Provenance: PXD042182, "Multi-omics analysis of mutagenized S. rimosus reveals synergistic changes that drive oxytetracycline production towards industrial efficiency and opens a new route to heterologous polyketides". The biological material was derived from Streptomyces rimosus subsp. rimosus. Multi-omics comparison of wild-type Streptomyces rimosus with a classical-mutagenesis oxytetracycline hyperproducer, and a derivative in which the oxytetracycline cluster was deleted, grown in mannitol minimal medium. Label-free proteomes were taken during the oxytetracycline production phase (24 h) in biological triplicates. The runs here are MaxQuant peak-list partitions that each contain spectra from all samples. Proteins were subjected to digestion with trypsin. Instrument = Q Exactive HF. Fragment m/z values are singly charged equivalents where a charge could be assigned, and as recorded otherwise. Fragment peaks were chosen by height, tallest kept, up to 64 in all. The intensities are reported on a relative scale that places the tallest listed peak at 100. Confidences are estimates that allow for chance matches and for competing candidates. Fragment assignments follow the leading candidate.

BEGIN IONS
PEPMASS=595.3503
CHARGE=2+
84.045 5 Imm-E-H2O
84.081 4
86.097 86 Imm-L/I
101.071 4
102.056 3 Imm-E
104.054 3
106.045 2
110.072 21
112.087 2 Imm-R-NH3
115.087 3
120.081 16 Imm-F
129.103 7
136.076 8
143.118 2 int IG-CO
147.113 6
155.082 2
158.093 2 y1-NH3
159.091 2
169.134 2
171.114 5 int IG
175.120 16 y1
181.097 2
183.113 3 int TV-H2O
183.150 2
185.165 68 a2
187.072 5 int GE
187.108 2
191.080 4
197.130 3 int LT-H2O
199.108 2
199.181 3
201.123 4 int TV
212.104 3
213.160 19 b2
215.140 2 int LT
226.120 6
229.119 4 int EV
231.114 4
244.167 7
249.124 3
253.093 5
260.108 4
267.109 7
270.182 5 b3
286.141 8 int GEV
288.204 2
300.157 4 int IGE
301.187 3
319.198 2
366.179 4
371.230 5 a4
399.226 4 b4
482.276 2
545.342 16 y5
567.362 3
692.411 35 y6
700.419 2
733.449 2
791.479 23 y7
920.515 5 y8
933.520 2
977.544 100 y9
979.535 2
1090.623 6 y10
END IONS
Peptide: VIGEVFGLTVR, very strong, 99%
Modifications: none; Elemental formula: C55H92N14O15; Calculated monoisotopic mass: 1188.6867 Da; Precursor error: -0.5 ppm; Intensity explained: 76%; Backbone bonds with an ion: 7 of 10; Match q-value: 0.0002; From protein: UPF0145 protein SRIMR7_17345 (SRIMR7_17345, A0ABY3Z337); Location: 32-42; Protein's organism: Streptomyces rimosus; Observed mass: 1188.686 Da